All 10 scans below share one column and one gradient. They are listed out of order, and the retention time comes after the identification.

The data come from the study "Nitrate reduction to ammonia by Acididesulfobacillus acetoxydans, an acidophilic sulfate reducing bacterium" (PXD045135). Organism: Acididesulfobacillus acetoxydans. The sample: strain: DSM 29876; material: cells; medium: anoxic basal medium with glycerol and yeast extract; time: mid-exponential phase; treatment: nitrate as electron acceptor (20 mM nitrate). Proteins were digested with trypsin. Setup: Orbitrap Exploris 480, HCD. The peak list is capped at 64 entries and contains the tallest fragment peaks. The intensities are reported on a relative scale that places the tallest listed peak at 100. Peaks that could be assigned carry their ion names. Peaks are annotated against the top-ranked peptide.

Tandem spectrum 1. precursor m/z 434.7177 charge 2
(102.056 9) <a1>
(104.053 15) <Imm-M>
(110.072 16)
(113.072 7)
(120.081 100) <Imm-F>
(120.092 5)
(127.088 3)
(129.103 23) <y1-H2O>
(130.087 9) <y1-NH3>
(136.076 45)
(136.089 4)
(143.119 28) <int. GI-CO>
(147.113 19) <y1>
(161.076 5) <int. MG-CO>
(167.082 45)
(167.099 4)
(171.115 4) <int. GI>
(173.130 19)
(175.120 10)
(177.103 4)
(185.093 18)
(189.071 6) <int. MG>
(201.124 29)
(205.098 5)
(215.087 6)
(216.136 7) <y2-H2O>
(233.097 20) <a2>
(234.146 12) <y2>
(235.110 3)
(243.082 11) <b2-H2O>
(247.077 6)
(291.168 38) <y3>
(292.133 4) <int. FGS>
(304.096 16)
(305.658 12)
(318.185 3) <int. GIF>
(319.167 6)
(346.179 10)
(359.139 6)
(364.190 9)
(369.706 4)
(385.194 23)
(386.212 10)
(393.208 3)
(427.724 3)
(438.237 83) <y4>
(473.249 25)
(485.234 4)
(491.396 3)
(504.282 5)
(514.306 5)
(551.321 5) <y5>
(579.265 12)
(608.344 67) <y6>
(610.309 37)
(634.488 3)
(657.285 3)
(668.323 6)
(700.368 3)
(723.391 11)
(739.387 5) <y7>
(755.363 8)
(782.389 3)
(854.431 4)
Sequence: EMGIFGSK (99%)
Likely also present: FGMDMIHSPNR, charge 3, m/z 435.54; its peaks: y1 175.120, b2 205.098, y4 473.249, y5 610.309, y6 723.391, y7 854.431
RT (min): 21.0

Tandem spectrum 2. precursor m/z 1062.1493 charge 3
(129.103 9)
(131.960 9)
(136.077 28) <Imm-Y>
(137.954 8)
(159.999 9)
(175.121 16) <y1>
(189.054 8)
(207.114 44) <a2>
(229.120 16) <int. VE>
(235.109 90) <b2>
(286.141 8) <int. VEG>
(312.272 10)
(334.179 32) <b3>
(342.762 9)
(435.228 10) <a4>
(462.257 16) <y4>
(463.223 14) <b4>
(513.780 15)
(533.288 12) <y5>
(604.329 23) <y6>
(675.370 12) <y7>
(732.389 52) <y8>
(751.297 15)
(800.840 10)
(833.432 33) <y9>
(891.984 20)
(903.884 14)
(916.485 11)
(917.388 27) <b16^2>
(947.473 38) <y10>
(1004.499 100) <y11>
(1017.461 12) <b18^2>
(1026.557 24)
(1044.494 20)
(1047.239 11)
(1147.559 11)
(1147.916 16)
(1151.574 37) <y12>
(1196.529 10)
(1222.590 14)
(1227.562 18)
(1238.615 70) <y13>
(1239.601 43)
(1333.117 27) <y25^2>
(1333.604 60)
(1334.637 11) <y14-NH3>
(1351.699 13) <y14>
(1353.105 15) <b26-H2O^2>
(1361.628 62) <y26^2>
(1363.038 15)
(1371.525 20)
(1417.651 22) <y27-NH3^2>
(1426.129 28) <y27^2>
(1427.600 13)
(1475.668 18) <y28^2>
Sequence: YAVEGPDAEQREEDDEISFGNTGAAAGMVR (99%)
RT (min): 26.7

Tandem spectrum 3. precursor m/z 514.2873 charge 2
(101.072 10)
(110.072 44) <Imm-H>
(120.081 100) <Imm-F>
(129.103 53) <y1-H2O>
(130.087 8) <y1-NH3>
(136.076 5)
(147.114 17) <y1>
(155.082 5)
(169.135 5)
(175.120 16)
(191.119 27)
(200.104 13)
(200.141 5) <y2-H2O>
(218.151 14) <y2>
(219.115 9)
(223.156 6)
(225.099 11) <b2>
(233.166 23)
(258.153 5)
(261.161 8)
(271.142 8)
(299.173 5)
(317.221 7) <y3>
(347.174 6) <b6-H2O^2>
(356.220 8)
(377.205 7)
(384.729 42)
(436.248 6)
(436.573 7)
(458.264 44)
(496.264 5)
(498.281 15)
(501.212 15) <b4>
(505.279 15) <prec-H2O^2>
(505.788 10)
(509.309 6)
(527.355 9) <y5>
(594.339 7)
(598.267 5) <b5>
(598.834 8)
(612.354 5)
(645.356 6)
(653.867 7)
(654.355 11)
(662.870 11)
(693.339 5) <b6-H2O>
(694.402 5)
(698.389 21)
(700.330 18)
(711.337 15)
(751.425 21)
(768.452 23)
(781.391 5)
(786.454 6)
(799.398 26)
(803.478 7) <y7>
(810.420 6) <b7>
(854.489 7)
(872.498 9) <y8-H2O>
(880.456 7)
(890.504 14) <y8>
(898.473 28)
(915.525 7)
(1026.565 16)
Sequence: HSFEPIVAK (99%)
Likely also present: FAQAVKVVADHTEK, charge 3, m/z 514.95; its peaks: b2 219.115, y3 377.205, y6 700.330, y7 799.398, y8 898.473, y9 1026.565
RT (min): 11.8

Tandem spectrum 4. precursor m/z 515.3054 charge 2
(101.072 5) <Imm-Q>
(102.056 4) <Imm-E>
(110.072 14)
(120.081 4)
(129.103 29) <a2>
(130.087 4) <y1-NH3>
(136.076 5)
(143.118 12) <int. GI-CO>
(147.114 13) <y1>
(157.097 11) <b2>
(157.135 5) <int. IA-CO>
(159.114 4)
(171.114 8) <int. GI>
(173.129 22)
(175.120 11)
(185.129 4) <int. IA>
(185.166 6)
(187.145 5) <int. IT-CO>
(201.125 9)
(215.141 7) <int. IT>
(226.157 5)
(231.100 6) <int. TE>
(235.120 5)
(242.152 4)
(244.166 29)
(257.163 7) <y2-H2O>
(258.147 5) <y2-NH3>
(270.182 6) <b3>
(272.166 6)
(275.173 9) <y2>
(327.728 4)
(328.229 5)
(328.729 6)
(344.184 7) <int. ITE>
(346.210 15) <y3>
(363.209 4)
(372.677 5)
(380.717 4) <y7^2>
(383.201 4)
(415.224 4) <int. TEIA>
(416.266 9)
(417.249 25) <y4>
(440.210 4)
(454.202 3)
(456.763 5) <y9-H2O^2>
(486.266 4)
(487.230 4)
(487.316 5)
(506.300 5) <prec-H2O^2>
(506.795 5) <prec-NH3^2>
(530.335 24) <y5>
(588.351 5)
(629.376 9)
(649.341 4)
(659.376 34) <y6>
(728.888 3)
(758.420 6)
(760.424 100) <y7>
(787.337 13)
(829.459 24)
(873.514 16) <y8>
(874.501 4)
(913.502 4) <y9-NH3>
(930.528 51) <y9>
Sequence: VGITEIAAQK (99%)
RT (min): 16.1

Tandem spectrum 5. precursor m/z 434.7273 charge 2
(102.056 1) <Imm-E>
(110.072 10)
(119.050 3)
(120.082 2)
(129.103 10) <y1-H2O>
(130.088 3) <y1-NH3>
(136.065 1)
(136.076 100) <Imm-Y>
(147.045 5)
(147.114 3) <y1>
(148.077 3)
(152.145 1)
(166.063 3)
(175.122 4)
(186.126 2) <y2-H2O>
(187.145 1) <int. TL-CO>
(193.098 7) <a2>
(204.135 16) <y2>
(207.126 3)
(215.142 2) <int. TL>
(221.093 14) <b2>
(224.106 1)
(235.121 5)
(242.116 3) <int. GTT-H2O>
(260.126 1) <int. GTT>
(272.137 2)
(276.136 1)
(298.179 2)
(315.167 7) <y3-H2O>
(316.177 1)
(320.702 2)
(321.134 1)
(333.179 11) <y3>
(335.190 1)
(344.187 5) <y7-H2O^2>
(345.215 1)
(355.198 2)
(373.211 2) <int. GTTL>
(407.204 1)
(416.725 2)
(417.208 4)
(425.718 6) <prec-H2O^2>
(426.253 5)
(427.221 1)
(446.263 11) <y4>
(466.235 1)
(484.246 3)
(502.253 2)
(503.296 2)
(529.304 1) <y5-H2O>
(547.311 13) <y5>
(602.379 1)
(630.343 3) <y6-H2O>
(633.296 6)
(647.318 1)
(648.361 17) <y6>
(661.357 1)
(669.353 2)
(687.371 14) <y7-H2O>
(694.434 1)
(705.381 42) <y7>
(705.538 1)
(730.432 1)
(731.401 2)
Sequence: YGTTLEGK (99%)
RT (min): 8.8

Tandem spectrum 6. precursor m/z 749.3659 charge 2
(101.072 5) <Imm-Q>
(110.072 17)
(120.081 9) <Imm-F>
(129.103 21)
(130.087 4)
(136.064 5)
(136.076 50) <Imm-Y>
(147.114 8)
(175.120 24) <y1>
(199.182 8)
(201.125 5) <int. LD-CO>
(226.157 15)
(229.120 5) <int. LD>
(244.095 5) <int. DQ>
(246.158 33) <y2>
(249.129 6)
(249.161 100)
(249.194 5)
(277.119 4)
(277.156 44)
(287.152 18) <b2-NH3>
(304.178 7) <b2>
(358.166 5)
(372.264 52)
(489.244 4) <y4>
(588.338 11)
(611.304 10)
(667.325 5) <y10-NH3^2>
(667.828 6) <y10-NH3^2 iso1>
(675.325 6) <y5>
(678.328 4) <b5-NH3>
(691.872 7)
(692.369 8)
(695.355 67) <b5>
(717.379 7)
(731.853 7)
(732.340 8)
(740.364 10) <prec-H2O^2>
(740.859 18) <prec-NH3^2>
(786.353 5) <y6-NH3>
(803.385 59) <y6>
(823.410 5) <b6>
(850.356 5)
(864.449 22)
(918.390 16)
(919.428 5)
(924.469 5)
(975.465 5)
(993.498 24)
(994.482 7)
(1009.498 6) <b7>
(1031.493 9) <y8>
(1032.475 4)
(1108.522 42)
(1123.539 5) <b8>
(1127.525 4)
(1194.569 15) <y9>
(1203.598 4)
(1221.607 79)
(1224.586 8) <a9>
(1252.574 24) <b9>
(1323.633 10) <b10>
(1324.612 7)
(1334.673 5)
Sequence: FRYLDQWNEAR (99%)
Likely also present: YILDEFETDPKK, charge 2, m/z 749.38; its peaks: y1 147.114, b2 277.156, y3 372.264, y5 588.338, y6 717.379, y7 864.449, y8 993.498, y9 1108.522, y10 1221.607
RT (min): 24.3

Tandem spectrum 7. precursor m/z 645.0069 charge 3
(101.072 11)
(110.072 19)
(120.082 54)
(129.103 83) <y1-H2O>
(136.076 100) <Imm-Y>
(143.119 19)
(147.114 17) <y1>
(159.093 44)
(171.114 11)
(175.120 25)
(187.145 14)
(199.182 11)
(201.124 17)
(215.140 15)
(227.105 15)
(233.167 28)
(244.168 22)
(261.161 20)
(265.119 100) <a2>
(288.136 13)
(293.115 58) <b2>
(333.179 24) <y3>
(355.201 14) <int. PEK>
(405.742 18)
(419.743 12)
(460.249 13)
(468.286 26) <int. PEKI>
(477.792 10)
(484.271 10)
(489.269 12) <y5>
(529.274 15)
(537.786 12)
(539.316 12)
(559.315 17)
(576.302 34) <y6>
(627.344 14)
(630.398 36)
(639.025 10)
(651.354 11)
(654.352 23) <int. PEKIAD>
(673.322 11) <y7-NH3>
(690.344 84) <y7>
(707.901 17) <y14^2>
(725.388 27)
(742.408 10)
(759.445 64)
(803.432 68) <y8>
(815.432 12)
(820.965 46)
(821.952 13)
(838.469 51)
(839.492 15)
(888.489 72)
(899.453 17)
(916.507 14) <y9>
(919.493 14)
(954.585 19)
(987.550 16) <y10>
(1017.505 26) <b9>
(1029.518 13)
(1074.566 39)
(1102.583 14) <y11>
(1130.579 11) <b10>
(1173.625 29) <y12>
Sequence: YEPEKIADALLNSGVADK (99%)
Likely also present: LTWEEGTALLR, charge 2, m/z 644.86; its peaks: y1 175.120, b2 215.140, y6 630.398, y7 759.445, y8 888.489, y9 1074.566
RT (min): 31.7

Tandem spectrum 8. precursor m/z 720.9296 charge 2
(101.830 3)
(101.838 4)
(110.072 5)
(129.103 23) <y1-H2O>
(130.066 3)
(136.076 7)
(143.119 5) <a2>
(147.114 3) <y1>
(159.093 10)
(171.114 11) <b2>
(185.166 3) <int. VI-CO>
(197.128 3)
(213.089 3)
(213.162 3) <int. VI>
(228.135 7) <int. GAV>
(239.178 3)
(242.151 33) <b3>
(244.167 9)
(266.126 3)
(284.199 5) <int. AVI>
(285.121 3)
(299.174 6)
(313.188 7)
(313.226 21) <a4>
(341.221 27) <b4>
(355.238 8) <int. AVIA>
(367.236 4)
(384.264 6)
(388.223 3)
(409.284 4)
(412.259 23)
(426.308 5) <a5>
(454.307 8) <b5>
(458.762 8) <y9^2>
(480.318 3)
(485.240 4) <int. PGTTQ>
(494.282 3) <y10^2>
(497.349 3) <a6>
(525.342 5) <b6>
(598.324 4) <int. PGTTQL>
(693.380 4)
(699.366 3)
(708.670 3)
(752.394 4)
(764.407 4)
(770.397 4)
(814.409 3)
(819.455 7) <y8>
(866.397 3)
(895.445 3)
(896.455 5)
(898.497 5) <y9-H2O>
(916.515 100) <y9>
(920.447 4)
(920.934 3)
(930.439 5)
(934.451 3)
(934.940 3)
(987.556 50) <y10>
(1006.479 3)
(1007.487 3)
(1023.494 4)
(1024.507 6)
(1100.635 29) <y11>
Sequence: LGAVIAPGTTQLTAK (99%)
RT (min): 21.1

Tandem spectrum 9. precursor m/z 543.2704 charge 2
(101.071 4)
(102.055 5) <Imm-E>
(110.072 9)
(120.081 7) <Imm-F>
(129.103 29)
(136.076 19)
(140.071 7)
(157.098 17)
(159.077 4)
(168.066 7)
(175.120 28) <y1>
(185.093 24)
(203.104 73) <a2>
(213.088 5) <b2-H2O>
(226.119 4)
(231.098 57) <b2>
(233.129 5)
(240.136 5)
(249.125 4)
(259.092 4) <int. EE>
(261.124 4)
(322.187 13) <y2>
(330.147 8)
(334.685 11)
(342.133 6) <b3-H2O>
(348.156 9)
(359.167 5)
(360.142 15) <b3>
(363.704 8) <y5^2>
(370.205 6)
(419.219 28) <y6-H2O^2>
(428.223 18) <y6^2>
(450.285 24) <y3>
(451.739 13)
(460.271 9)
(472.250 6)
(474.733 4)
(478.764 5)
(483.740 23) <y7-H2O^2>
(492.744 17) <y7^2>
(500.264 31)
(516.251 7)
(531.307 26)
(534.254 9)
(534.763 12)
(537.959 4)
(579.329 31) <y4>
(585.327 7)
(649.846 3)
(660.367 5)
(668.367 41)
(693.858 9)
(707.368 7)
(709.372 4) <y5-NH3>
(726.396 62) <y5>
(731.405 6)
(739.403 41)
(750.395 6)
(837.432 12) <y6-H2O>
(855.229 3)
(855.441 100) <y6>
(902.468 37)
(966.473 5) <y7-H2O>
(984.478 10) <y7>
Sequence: TEEFEKFR (99%)
Likely also present: SPYAHAWVR, charge 2, m/z 543.78; its peaks: b2 185.093, b3 348.156, y3 460.271, y4 531.307, y5 668.367, y6 739.403, y7 902.468
RT (min): 13.7

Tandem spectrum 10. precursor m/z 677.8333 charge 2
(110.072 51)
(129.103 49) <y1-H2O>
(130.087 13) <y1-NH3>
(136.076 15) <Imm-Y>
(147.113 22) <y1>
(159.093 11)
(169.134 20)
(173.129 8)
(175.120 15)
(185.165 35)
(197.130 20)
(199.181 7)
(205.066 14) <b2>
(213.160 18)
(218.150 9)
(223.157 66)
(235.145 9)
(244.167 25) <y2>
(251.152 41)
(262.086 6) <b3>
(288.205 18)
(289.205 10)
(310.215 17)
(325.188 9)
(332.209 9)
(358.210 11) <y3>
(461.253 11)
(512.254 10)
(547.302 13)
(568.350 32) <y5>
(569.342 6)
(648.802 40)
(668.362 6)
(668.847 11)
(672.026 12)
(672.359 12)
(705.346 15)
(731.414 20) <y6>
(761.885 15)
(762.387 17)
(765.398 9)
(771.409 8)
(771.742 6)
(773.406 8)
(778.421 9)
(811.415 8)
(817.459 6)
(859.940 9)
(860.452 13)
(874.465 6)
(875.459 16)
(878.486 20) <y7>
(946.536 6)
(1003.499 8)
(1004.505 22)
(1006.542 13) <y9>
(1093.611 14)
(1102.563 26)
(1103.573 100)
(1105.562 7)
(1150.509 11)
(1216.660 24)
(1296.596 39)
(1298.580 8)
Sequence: M(+15.99)GGSGAFYPLNPK (99%)
RT (min): 21.7